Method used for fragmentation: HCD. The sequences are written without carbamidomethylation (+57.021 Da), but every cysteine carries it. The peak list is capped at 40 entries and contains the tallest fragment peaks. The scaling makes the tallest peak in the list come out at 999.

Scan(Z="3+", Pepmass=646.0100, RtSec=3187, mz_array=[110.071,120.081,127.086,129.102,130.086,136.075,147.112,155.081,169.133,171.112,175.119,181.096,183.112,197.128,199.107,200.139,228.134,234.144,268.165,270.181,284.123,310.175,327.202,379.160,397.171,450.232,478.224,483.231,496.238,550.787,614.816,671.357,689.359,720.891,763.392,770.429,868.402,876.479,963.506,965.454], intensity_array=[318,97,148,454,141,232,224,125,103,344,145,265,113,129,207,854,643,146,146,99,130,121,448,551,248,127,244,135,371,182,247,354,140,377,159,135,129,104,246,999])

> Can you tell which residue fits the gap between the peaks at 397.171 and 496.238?
Observed difference: 99.067. Matching residue: valine (V). Residue mass: 99.068.

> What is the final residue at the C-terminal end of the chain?
K (lysine).

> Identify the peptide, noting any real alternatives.
(-17.03)-QSPTVVLGAHSLSKNEASK
Certainty: 99%

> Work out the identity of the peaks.
147.112 = y_1+ +K | 234.144 = y_2+ +S | 763.392 = y_7+ | 876.479 = y_8+ +L | 963.506 = y_9+ +S | 550.787 = y_10++ +H | 614.816 = y_12++ +GA | 671.357 = y_13++ +L | 720.891 = y_14++ +V | 770.429 = y_15++ +V | 397.171 = b_4+ | 496.238 = b_5+ +V | 129.102 = y_1-H2O+ | 130.086 = y_1-NH3+ | 379.160 = b_4-H2O+ | 478.224 = b_5-H2O+ | 270.181 = VLG internal | 110.071 = immonium H

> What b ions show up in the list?
b4 and b5.

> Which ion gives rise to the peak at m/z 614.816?
m/z 614.816 is y_12++: the last 12 residues (GAHSLSKNEASK), charge 2+.

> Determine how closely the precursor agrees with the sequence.
The calculated m/z comes out at 646.0093, for an error of +1.0 ppm.